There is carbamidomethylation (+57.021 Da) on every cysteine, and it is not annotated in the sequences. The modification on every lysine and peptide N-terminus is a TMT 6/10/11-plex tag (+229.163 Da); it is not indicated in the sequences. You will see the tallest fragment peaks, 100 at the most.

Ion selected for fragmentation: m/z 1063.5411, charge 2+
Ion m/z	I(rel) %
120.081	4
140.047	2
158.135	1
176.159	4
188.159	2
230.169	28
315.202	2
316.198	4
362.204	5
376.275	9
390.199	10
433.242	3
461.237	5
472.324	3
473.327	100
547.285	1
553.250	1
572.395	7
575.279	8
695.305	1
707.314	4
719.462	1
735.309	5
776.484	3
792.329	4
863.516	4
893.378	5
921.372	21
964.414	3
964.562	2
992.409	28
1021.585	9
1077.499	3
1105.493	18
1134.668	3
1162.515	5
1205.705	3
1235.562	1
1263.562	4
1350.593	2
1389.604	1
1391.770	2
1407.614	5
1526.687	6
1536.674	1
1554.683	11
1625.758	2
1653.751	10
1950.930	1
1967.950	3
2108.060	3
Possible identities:
- CANCGEAIGTSGFVPK: firm, 99%
Modified residues: only the fixed ones | Monoisotopic mass: 2125.0702 Da | Error: -1.2 ppm | Backbone bonds with an ion: 15 of 15 | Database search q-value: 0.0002 | Species: Nematostella vectensis
Assignments: F immonium (120.081), tag ion (230.169), a1 (362.204), y1 (376.275), b1 (390.199), a2 (433.242), b2 (461.237), y2 (473.327), a3 (547.285), y3 (572.395), b3 (575.279), a4 (707.314), y4 (719.462), b4 (735.309), y5 (776.484), b5 (792.329), y6 (863.516), a6 (893.378), b6 (921.372), a7 (964.414), y7 (964.562), b7 (992.409), y8 (1021.585), a8 (1077.499), b8 (1105.493), y9 (1134.668), b9 (1162.515), y10 (1205.705), a10 (1235.562), b10 (1263.562), b11 (1350.593), b12-H2O (1389.604), y12 (1391.770), b12 (1407.614), a13 (1526.687), b13-H2O (1536.674), b13 (1554.683), a14 (1625.758), b14 (1653.751)

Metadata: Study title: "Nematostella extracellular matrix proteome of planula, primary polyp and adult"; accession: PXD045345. Source species: Nematostella vectensis. Experimental condition: material: decellularized mesoglea (extracellular matrix). The enzyme used for digestion was trypsin. What were the spectra measured on? Q Exactive.